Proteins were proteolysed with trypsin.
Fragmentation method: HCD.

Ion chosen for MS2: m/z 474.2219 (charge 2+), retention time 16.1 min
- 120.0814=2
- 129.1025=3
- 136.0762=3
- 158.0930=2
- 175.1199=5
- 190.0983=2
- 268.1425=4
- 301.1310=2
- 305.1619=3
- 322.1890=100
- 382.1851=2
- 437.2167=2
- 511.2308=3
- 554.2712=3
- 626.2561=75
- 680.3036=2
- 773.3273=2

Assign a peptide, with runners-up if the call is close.
[Gln->pyro-Glu]-QRNEDFR - firm

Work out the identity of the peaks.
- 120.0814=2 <F immonium>
- 129.1025=3 <?>
- 136.0762=3 <?>
- 158.0930=2 <y1-NH3>
- 175.1199=5 <y1>
- 190.0983=2 <?>
- 268.1425=4 <b2>
- 301.1310=2 <?>
- 305.1619=3 <y2-NH3>
- 322.1890=100 <y2>
- 382.1851=2 <b3>
- 437.2167=2 <y3>
- 511.2308=3 <b4>
- 554.2712=3 <?>
- 626.2561=75 <b5>
- 680.3036=2 <y5>
- 773.3273=2 <b6>

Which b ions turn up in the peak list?
b2, b3, b4, b5 and b6.